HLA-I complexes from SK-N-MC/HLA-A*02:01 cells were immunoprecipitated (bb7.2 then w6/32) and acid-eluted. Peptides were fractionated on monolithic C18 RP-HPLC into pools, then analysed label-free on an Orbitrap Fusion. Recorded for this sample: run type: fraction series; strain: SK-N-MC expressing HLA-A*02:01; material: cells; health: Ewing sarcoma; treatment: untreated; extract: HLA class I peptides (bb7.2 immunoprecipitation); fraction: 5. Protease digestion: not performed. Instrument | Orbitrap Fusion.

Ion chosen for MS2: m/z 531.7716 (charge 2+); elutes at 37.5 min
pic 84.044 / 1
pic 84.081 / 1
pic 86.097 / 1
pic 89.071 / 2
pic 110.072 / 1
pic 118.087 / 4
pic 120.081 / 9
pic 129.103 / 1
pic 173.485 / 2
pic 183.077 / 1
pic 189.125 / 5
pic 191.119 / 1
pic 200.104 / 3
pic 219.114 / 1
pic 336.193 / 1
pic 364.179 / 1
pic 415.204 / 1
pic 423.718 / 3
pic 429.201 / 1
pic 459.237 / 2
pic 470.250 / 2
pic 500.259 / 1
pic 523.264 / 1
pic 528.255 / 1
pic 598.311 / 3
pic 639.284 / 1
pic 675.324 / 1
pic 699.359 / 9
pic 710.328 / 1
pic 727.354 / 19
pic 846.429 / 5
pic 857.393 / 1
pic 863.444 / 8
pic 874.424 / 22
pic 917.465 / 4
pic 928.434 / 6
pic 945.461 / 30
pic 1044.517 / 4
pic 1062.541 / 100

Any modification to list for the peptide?
Negative.

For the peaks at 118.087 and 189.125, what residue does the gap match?
The step is 71.038; alanine (A) has residue mass 71.037 and matches it.

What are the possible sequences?
AQNRQEFAV
Confidence in the match: 0.99
Lower-ranked matches: none close

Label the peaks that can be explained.
84.044 [E-H2O immonium], 118.087 [y1], 120.081 [F immonium], 183.077 [b2-NH3], 189.125 [y2], 191.119 [int FA-CO], 200.104 [b2], 219.114 [int FA], 336.193 [y3], 364.179 [b6^2+], 429.201 [b7-NH3^2+], 470.250 [b4], 523.264 [precursor-NH3^2+], 528.255 [int NRQE], 598.311 [b5], 699.359 [a6], 710.328 [b6-NH3], 727.354 [b6], 846.429 [a7], 857.393 [b7-NH3], 863.444 [y7], 874.424 [b7], 917.465 [a8], 928.434 [b8-NH3], 945.461 [b8], 1062.541 [precursor]

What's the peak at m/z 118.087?
m/z 118.087 is due to y1, that is, the last residue (V), charge 1+.

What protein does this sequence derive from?
Tetratricopeptide repeat protein 19, mitochondrial (TTC19, Q6DKK2), residues 191 to 199.

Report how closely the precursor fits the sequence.
With a calculated m/z of 531.7700, the error comes to +3.0 ppm.